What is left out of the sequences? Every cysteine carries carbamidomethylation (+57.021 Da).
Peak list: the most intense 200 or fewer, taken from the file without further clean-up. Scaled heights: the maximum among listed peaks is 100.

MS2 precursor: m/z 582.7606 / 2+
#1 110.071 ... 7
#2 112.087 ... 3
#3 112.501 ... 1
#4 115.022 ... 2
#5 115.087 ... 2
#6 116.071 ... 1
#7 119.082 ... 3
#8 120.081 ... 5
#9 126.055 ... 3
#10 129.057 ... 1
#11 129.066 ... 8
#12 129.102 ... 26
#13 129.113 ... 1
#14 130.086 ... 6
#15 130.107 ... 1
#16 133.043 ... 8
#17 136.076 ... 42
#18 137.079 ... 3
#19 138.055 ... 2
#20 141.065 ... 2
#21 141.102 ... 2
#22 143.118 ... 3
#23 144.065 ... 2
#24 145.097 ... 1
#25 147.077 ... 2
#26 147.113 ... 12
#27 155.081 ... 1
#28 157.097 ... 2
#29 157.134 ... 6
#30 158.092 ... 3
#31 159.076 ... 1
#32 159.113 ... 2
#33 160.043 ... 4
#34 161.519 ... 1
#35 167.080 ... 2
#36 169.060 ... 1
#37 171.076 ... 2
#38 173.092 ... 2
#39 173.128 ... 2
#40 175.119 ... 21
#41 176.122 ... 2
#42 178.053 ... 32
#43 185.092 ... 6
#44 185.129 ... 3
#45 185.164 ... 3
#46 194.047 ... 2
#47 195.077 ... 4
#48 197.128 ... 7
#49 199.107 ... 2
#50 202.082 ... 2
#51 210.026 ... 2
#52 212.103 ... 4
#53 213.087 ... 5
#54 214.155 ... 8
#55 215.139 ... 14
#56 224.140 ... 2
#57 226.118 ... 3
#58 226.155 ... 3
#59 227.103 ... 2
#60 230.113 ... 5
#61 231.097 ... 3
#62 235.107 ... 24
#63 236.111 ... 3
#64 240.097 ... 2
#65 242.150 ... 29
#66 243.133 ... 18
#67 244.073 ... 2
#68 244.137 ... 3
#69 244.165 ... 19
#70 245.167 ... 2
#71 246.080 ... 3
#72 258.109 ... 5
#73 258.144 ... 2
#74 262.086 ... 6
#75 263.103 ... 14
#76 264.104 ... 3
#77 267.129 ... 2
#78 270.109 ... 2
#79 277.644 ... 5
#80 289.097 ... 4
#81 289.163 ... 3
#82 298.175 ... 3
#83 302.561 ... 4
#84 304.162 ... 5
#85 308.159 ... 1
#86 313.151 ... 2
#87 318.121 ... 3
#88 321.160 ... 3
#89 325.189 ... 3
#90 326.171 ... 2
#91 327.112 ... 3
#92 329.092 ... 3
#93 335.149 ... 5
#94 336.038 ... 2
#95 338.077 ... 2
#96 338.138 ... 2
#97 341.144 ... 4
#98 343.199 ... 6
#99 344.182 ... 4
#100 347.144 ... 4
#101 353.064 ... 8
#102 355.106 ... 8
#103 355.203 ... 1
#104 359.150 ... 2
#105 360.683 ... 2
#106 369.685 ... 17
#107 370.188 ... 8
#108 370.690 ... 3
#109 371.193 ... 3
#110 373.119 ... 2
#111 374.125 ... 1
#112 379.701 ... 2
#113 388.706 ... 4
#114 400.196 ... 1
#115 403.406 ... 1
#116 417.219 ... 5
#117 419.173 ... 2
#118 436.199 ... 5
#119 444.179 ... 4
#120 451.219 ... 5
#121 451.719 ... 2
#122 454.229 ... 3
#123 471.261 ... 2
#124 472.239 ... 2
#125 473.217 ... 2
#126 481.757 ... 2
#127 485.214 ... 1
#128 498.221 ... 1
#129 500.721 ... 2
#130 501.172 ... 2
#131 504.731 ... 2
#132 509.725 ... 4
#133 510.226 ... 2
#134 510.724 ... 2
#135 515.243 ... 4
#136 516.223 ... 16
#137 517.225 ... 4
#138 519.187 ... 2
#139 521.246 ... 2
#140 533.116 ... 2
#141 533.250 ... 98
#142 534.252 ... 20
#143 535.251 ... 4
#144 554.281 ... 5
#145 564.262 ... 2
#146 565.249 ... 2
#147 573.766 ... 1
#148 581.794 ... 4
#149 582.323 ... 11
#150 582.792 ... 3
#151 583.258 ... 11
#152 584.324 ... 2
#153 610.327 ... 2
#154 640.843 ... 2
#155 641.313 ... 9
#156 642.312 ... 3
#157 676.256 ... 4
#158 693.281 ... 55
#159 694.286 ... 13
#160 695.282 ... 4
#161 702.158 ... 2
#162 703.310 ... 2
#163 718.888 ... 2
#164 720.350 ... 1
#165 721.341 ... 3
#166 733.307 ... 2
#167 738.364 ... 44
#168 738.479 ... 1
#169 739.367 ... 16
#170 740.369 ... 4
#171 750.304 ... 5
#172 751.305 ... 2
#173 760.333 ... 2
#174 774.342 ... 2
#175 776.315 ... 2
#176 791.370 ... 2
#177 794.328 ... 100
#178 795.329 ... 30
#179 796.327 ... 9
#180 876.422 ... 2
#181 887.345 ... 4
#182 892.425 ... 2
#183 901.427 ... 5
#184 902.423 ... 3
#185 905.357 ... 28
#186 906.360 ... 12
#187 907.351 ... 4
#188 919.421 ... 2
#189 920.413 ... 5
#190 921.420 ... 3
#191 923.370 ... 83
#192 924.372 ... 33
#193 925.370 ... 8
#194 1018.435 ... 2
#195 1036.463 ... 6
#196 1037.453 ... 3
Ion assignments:
mz,ion
175.119,y_1
335.149,y_2
436.199,y_3
533.250,y_4
693.281,y_5
347.144,y_5^2+
794.328,y_6
923.370,y_7
1036.463,y_8
129.066,b_2
242.150,b_3
472.239,b_5
158.092,y_1-17
318.121,y_2-17
419.173,y_3-17
515.243,y_4-18
516.223,y_4-17
676.256,y_5-17
338.138,y_5-18^2+
776.315,y_6-18
905.357,y_7-18
1018.435,y_8-18
509.725,y_8-18^2+
224.140,b_3-18
454.229,b_5-18
214.155,a_3
157.134,int AI-28
185.129,int AI
199.107,int PT
213.087,int ET-18
215.139,int IE-28
231.097,int ET
243.133,int IE
244.073,int TC-18
262.086,int TC
326.171,int IET-18
344.182,int IET
112.087,Imm-R-17
129.113,Imm-R
133.043,Imm-C(cam)
176.122,y_1 isotope
244.137,int IE isotope
510.226,y_8-18^2+ isotope
510.724,y_8-18^2+ 2nd isotope
517.225,y_4-17 isotope
534.252,y_4 isotope
535.251,y_4 2nd isotope
694.286,y_5 isotope
795.329,y_6 isotope
796.327,y_6 2nd isotope
906.360,y_7-18 isotope
924.372,y_7 isotope
925.370,y_7 2nd isotope
Top hit: GAIETCPTCR
Certainty: 99%
PTMs: only the fixed ones; Elemental formula: C45H77N15O17S2; Calculated monoisotopic mass: 1163.5063 Da; Residues whose order the peaks leave open: G1-A2

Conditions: Organism(s): Tenebrio molitor. Recorded for this sample: material: ovary; time: 1 days post-eclosion. Digestion was done with trypsin. Spectra were recorded on Q Exactive HF using HCD fragmentation.